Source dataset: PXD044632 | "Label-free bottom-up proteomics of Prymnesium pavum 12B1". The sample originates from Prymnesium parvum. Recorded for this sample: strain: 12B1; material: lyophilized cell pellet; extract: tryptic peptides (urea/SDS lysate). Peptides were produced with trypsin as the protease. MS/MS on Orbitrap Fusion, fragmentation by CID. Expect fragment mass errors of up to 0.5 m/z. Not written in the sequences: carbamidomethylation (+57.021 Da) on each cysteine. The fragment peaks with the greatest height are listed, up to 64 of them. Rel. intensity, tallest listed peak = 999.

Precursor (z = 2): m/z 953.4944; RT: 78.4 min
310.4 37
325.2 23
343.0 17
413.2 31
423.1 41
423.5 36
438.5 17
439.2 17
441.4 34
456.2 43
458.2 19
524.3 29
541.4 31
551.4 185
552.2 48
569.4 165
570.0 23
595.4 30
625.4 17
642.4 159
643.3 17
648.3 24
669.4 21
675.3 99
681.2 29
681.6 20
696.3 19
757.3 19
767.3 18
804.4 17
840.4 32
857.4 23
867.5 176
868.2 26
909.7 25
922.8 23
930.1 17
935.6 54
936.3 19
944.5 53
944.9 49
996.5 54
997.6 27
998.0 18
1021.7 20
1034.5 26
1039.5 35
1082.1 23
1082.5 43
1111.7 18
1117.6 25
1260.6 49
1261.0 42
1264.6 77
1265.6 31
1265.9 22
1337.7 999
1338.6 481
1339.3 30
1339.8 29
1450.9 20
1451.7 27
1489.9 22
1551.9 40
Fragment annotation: y11 at 1337.7; y11 iso1 at 1338.6; b5-H2O at 551.4; y7 at 867.5; b5 at 569.4; y5 at 642.4; b11 at 1264.6; y8 at 996.5; precursor-H2O²⁺ at 944.5; b5-H2O iso1 at 552.2; b4 at 456.2; y13 at 1551.9; b9 at 1039.5; y14²⁺ at 840.4; b11 iso1 at 1265.6; a5 at 541.4; y8 iso1 at 997.6; b13 at 1489.9; y11²⁺ at 669.4; y12 at 1450.9; y5 iso1 at 643.3
Proposed peptide: LLQTLPEDEPQPQLER
How sure: 99%
Mass error: -5.3 ppm
Matched intensity: 69%
Backbone bonds with an ion: 8 of 15
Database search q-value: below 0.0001
Protein: Uncharacterized protein (AB1Y20_019270, A0AB34JS19)
Order taken from the database: P6-D8, P10-Q11, P12-Q13, L14-R16